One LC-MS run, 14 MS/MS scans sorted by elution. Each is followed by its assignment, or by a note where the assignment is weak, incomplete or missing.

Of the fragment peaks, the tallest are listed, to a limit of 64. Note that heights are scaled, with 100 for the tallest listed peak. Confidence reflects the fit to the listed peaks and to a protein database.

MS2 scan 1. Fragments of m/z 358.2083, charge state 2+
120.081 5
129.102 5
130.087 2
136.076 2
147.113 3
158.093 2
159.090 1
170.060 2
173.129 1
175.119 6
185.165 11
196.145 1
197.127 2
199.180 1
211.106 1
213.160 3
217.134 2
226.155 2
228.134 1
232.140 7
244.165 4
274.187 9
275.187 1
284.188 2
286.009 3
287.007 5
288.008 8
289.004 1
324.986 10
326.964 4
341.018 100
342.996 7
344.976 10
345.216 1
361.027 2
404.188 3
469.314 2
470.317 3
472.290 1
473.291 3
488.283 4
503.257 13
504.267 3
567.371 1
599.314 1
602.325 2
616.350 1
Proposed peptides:
1. LVVGDGR (confidence 0.80)
2. anything else (confidence 0.20)
Fragment matches:
120.081 5 ?
129.102 5 ?
130.087 2 ?
136.076 2 ?
147.113 3 ?
158.093 2 y1-NH3
159.090 1 ?
170.060 2 ?
173.129 1 ?
175.119 6 y1
185.165 11 a2
196.145 1 ?
197.127 2 ?
199.180 1 ?
211.106 1 ?
213.160 3 b2
217.134 2 ?
226.155 2 ?
228.134 1 ?
232.140 7 y2
244.165 4 ?
274.187 9 ?
275.187 1 ?
284.188 2 ?
286.009 3 ?
287.007 5 ?
288.008 8 ?
289.004 1 ?
324.986 10 ?
326.964 4 ?
341.018 100 ?
342.996 7 ?
344.976 10 ?
345.216 1 ?
361.027 2 ?
404.188 3 y4
469.314 2 ?
470.317 3 ?
472.290 1 ?
473.291 3 ?
488.283 4 ?
503.257 13 y5
504.267 3 ?
567.371 1 ?
599.314 1 ?
602.325 2 y6
616.350 1 ?

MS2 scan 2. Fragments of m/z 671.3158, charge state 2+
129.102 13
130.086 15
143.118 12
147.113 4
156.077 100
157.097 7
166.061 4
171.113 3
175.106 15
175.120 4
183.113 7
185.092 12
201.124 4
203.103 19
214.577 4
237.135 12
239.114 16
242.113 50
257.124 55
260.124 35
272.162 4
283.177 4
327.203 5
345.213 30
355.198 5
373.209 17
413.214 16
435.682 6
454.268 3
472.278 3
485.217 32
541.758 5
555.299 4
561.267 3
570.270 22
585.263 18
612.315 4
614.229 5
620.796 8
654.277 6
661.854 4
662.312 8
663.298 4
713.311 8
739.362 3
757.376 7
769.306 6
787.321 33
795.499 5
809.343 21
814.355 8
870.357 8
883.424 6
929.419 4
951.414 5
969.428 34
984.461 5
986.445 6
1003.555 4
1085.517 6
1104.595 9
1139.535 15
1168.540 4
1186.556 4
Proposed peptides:
1. AANVGSMSQYWK (confidence 0.55)
2. anything else (confidence 0.45)
Fragment matches:
129.102 13 y1-H2O
130.086 15 y1-NH3
143.118 12 ?
147.113 4 y1
156.077 100 ?
157.097 7 ?
166.061 4 ?
171.113 3 ?
175.106 15 ?
175.120 4 ?
183.113 7 ?
185.092 12 ?
201.124 4 ?
203.103 19 ?
214.577 4 ?
237.135 12 ?
239.114 16 b3-H2O
242.113 50 ?
257.124 55 b3
260.124 35 ?
272.162 4 ?
283.177 4 ?
327.203 5 ?
345.213 30 ?
355.198 5 ?
373.209 17 ?
413.214 16 b5
435.682 6 ?
454.268 3 ?
472.278 3 ?
485.217 32 ?
541.758 5 ?
555.299 4 ?
561.267 3 ?
570.270 22 ?
585.263 18 ?
612.315 4 ?
614.229 5 ?
620.796 8 ?
654.277 6 ?
661.854 4 ?
662.312 8 precursor-H2O²⁺
663.298 4 ?
713.311 8 ?
739.362 3 ?
757.376 7 ?
769.306 6 ?
787.321 33 ?
795.499 5 ?
809.343 21 ?
814.355 8 ?
870.357 8 ?
883.424 6 ?
929.419 4 y7
951.414 5 ?
969.428 34 ?
984.461 5 ?
986.445 6 y8
1003.555 4 ?
1085.517 6 y9
1104.595 9 ?
1139.535 15 ?
1168.540 4 ?
1186.556 4 ?

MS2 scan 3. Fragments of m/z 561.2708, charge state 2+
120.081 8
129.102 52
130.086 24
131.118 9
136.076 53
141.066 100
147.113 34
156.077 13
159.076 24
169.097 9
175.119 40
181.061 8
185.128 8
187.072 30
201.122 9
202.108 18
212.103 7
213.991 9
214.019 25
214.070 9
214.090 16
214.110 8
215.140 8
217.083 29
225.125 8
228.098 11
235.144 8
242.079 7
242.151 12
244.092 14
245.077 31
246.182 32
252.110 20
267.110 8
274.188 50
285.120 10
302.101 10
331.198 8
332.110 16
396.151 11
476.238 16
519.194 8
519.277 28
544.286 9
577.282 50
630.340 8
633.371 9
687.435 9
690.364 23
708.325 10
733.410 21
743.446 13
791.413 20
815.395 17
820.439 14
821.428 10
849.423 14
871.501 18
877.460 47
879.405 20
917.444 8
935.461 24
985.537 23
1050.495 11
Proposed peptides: none found

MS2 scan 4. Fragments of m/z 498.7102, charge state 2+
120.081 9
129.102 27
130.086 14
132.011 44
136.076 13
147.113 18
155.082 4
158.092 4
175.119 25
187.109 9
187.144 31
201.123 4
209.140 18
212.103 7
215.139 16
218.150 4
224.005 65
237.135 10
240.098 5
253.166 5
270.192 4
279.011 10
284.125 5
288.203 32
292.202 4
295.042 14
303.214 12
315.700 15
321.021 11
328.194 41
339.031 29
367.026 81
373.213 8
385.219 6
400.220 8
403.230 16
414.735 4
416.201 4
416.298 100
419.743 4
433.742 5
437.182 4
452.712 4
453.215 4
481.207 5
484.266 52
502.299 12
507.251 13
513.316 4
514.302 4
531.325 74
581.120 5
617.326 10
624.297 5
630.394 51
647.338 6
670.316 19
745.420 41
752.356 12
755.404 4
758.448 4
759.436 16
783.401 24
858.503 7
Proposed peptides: unknown

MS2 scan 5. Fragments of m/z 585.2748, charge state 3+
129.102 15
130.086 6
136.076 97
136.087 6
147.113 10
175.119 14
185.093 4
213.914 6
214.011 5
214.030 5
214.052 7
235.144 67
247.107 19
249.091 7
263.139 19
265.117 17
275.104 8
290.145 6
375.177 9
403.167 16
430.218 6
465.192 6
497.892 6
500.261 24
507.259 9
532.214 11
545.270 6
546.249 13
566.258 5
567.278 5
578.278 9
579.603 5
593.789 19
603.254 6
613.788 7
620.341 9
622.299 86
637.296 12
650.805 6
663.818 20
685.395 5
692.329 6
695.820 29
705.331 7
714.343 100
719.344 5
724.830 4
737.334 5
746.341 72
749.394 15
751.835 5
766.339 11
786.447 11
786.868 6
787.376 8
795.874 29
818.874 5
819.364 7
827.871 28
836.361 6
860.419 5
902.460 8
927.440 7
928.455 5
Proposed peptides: unidentified

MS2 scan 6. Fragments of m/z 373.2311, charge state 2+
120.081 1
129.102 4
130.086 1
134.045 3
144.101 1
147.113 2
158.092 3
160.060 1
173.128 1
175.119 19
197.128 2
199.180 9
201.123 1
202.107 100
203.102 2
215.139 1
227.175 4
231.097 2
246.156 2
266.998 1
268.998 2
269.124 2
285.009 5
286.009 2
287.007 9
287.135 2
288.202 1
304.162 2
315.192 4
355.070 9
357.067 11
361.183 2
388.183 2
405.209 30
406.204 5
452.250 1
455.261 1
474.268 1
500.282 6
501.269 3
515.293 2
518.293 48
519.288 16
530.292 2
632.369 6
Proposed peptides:
1. ILLSSGR (confidence 0.75)
2. anything else (confidence 0.25)
Fragment matches:
120.081 1 ?
129.102 4 ?
130.086 1 ?
134.045 3 ?
144.101 1 ?
147.113 2 ?
158.092 3 y1-NH3
160.060 1 ?
173.128 1 ?
175.119 19 y1
197.128 2 ?
199.180 9 a2
201.123 1 ?
202.107 100 ?
203.102 2 ?
215.139 1 ?
227.175 4 b2
231.097 2 ?
246.156 2 ?
266.998 1 ?
268.998 2 ?
269.124 2 ?
285.009 5 ?
286.009 2 ?
287.007 9 ?
287.135 2 ?
288.202 1 ?
304.162 2 ?
315.192 4 ?
355.070 9 ?
357.067 11 ?
361.183 2 ?
388.183 2 ?
405.209 30 ?
406.204 5 y4
452.250 1 ?
455.261 1 ?
474.268 1 ?
500.282 6 ?
501.269 3 ?
515.293 2 ?
518.293 48 ?
519.288 16 y5
530.292 2 ?
632.369 6 y6

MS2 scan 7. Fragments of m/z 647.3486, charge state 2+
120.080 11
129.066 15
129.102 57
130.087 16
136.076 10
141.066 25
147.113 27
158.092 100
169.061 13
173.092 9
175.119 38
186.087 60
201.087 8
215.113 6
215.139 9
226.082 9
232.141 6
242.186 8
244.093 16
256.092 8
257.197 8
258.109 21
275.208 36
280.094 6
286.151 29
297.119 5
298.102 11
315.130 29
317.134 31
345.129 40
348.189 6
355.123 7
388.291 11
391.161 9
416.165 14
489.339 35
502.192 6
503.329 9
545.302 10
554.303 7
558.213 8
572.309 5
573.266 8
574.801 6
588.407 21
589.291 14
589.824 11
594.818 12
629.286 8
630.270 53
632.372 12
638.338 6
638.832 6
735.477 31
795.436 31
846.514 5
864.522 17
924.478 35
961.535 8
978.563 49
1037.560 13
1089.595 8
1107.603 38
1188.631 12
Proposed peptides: none found
Seems to contain ions of: GAELEYESLKR [z=2] - b2 129.07, y1 175.12, b3 258.11, y4 503.33, y5 632.37, y6 795.44, y7 924.48, y8 1037.56

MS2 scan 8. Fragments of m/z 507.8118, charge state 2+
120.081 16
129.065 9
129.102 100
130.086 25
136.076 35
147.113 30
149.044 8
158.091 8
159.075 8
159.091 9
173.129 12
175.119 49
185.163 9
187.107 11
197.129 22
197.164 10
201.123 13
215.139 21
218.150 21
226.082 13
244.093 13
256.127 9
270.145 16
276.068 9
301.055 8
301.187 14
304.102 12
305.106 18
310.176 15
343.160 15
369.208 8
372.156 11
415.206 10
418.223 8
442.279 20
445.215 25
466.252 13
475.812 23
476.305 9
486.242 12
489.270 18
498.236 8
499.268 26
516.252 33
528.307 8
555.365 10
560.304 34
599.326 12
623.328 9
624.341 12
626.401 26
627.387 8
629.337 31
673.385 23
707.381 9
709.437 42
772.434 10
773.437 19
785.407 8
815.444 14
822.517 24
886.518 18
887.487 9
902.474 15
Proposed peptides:
1. KLM(ox)ALGPIR (confidence 0.90)
Taxon: Mus musculus
Fragment matches:
120.081 16 ?
129.065 9 ?
129.102 100 ?
130.086 25 ?
136.076 35 ?
147.113 30 ?
149.044 8 ?
158.091 8 y1-NH3
159.075 8 ?
159.091 9 ?
173.129 12 ?
175.119 49 y1
185.163 9 ?
187.107 11 ?
197.129 22 ?
197.164 10 ?
201.123 13 ?
215.139 21 ?
218.150 21 ?
226.082 13 ?
244.093 13 ?
256.127 9 ?
270.145 16 ?
276.068 9 ?
301.055 8 ?
301.187 14 ?
304.102 12 ?
305.106 18 ?
310.176 15 ?
343.160 15 ?
369.208 8 ?
372.156 11 ?
415.206 10 ?
418.223 8 ?
442.279 20 y4
445.215 25 ?
466.252 13 ?
475.812 23 precursor-CH4SO²⁺
476.305 9 ?
486.242 12 ?
489.270 18 ?
498.236 8 ?
499.268 26 ?
516.252 33 ?
528.307 8 ?
555.365 10 y5
560.304 34 ?
599.326 12 ?
623.328 9 ?
624.341 12 ?
626.401 26 y6
627.387 8 ?
629.337 31 ?
673.385 23 ?
707.381 9 ?
709.437 42 y7-CH4SO
772.434 10 ?
773.437 19 y7
785.407 8 ?
815.444 14 ?
822.517 24 y8-CH4SO
886.518 18 y8
887.487 9 ?
902.474 15 ?
Probable second peptide in the scan: QDVLAAAEAK [z=2] - y1 147.11, y2 218.15, b2 244.09, b3 343.16, y5 489.27, y6 560.30, y9 887.49

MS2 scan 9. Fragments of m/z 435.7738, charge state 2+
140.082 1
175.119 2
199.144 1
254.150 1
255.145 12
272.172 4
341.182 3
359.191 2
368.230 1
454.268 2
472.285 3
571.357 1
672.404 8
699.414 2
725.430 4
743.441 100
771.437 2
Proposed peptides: unidentified

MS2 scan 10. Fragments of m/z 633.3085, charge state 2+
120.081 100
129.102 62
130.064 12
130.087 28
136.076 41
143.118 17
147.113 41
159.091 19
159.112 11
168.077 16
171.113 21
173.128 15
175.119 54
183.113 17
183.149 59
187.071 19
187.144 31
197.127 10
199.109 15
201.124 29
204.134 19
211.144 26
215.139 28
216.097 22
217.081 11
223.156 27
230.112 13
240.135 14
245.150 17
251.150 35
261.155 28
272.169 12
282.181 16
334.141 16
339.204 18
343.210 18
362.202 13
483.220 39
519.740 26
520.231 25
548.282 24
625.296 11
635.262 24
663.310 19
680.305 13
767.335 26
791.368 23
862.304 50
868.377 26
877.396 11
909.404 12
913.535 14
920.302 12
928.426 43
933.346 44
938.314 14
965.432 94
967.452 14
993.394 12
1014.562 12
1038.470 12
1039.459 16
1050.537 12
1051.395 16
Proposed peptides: unassigned

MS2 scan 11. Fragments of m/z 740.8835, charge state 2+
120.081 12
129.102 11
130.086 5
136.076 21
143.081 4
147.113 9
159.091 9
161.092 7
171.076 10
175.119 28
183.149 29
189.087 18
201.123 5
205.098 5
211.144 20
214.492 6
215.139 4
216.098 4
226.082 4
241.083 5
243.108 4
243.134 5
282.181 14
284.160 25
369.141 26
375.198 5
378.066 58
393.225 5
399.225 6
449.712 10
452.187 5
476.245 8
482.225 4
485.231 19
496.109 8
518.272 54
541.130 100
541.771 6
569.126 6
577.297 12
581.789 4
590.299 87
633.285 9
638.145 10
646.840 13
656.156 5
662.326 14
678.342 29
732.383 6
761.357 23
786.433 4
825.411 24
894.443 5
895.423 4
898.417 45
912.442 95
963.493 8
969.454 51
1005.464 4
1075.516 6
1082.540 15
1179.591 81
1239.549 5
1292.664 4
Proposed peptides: no peptide assigned

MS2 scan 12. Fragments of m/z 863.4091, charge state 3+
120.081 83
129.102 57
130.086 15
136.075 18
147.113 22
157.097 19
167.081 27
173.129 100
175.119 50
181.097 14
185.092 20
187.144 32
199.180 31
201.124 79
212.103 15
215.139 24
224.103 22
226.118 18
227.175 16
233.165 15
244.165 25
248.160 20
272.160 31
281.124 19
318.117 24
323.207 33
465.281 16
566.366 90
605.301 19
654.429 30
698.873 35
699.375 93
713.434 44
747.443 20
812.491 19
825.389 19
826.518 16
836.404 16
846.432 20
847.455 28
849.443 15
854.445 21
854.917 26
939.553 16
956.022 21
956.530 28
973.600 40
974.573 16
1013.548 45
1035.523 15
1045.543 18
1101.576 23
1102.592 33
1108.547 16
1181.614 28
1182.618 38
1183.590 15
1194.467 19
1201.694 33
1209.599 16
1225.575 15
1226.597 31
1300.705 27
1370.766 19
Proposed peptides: none found

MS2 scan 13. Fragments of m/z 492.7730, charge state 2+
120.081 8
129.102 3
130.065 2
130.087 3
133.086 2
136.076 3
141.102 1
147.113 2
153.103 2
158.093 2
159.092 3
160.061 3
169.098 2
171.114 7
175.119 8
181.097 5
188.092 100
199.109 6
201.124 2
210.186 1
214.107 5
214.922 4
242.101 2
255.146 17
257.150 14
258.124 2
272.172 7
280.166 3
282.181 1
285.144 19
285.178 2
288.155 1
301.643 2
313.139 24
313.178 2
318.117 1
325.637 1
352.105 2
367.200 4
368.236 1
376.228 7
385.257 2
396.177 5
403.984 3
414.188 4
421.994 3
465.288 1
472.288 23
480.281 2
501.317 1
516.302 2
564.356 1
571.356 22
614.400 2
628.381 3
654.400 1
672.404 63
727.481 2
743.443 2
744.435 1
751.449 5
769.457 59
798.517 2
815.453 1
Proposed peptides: unknown

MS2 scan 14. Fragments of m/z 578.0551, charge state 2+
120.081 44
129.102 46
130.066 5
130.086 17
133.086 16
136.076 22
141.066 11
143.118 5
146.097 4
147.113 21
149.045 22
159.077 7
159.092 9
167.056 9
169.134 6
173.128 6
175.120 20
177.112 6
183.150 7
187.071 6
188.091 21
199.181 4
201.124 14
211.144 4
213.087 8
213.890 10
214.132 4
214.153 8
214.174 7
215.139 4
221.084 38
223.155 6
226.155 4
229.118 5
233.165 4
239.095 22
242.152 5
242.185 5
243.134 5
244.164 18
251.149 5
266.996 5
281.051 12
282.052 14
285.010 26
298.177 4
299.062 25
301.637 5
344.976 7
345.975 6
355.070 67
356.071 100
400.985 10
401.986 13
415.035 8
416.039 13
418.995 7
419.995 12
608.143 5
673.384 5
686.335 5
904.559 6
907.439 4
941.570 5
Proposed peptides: not identified

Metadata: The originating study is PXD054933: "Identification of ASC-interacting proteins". Sampled organism(s): Mus musculus. For digestion, trypsin was used. Measured on Q Exactive HF (HCD).